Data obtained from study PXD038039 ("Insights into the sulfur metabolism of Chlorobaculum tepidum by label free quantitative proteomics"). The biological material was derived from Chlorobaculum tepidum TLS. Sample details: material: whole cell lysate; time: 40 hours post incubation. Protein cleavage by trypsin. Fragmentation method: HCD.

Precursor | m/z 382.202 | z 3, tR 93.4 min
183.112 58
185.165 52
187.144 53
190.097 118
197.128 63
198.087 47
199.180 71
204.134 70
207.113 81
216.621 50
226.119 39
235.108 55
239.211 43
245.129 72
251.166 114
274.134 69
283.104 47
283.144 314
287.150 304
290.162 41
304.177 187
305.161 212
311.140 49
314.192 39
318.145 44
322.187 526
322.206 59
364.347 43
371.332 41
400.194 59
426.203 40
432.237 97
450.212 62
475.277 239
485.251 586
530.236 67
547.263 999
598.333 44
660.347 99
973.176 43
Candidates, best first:
1) FRQDLYFR [high, 99%]
Molecular formula: C54H77N15O13
Monoisotopic mass: 1143.5825 Da
Share of listed intensity explained: 69%
Source protein: Sigma-54-dependent transcriptional regulator (CT0108, Q8KG60)
Residues: 557-564
Organism: Chlorobaculum tepidum
Residues the ladder does not order: F1-R2, F7-R8
Interpreted peaks: {"y2": 322.19, "y3": 485.25, "y4": 598.33, "b2": 304.18, "b3": 432.24, "b3^2+": 216.62, "b4": 547.26, "b4^2+": 274.13, "b5": 660.35, "y2-17": 305.16, "b2-17": 287.15, "b4-17": 530.24, "internal-YF-28": 283.14, "internal-YF": 311.14, "internal-RQD": 400.19}